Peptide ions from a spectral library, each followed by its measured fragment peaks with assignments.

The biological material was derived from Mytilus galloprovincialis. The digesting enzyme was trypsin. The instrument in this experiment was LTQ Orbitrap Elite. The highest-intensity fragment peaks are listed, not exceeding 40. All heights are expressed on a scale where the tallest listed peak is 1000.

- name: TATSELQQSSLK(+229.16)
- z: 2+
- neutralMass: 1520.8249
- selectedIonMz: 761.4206
145.097 [610] = a2 / 161.092 [119] = int(TS-CO) / 171.077 [351] = int(TS-H2O) / 173.092 [676] = b2 /
189.087 [238] = int(TS) / 199.071 [133] = int(SE-H2O) / 201.134 [119] / 217.082 [305] = int(SE) /
225.124 [102] / 230.170 [580] = cleaved tag / 240.098 [118] / 242.150 [182] = int(LQ) /
253.242 [946] / 253.254 [266] / 255.249 [435] / 255.261 [565] /
256.129 [229] = b3-H2O / 257.268 [572] / 259.262 [493] / 259.274 [504] /
274.140 [243] = b3 / 282.108 [120] / 300.119 [477] = int(TSE-H2O) / 318.130 [203] = int(TSE) /
325.150 [180] / 330.166 [104] = int(SEL) / 343.161 [294] = b4-H2O / 371.156 [100] /
376.276 [965] = y1 / 454.193 [166] / 472.204 [175] = b5-H2O / 489.360 [452] = y2 /
576.392 [558] = y3 / 663.424 [1000] = y4 / 773.473 [94] = y5-H2O / 774.455 [305] = y5-NH3 /
791.482 [594] = y5 / 902.513 [293] = y6-NH3 / 919.540 [391] = y6 / 1032.627 [186] = y7
Chance of being right: 0.99

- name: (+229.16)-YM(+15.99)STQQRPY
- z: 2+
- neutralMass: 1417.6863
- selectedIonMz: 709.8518
188.160 [69] / 230.114 [59] / 230.170 [635] = cleaved tag / 240.098 [98] /
251.248 [312] / 253.254 [273] / 255.248 [290] / 257.255 [558] /
257.268 [366] / 259.262 [531] / 259.275 [438] / 261.269 [514] /
268.140 [59] / 279.134 [298] = y2 / 365.239 [1000] = a1 / 393.234 [135] = b1 /
418.209 [84] = y3-NH3 / 444.592 [162] / 445.629 [78] / 445.790 [282] /
563.302 [106] = y4 / 596.319 [78] / 664.352 [109] = b4-CH4SO / 691.351 [154] = y5 /
746.357 [62] / 792.404 [305] = y6 / 800.366 [60] / 846.417 [67] /
847.410 [83] / 879.438 [118] = y7 / 887.403 [136] / 920.461 [72] /
934.437 [63] / 962.468 [166] = y8-CH4SO / 1125.529 [132] / 1152.540 [77] /
1196.568 [226] / 1197.571 [674] / 1200.575 [173] / 1354.696 [424]
Chance of being right: 0.99

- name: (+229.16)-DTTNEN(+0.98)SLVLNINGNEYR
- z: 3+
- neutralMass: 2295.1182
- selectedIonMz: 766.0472
102.055 [266] = imm. E / 136.076 [259] = imm. Y / 185.166 [288] / 200.140 [262] = int(LN-CO) /
203.977 [222] / 228.135 [276] = int(LN) / 230.171 [311] = cleaved tag / 237.124 [219] /
244.093 [217] = int(NE) / 251.248 [510] / 253.242 [433] / 253.255 [518] /
255.262 [525] / 257.268 [376] / 259.275 [537] / 345.198 [328] = b1 /
446.245 [359] = b2 / 547.293 [465] = b3 / 661.339 [747] = b4 / 752.333 [1000] = y6 /
764.399 [283] / 790.376 [554] = b5 / 807.403 [286] / 865.417 [324] = y7 /
905.400 [662] = b6 / 911.468 [253] / 974.428 [780] = b7-H2O / 979.459 [960] = y8 /
992.441 [975] = b7 / 1092.540 [332] = y9 / 1105.518 [343] = b8 / 1191.608 [316] = y10 /
1304.258 [219] / 1329.251 [223] / 1444.434 [231] / 1468.104 [241] /
1510.910 [287] / 1584.759 [244] / 1874.100 [274] / 1942.472 [384]
Chance of being right: 0.99

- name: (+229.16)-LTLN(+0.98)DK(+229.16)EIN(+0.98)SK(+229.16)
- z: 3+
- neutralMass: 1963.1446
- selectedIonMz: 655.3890
110.071 [50] / 136.076 [101] / 173.149 [77] / 175.119 [52] /
186.153 [78] / 188.160 [90] / 230.170 [992] = cleaved tag / 248.181 [67] /
251.248 [1000] / 253.242 [961] / 253.254 [968] / 255.249 [837] /
255.261 [879] / 257.255 [846] / 259.262 [929] / 259.274 [790] /
315.259 [221] = a1 / 343.254 [180] = b1 / 376.276 [154] = y1 / 444.302 [87] = b2 /
463.308 [543] = y2 / 578.335 [248] = y3 / 672.414 [153] = b4 / 691.419 [79] = y4 /
787.443 [197] = b5 / 804.461 [53] / 820.455 [53] = y5 / 830.447 [59] /
904.516 [58] / 1116.599 [79] / 1119.616 [69] / 1245.746 [55] = a7 /
1273.737 [78] = b7 / 1292.739 [53] = y7 / 1346.715 [59] / 1501.841 [93] = b9 /
1621.892 [51] = y10 / 1807.022 [51] / 1809.021 [97] / 1965.140 [86]
Chance of being right: 0.98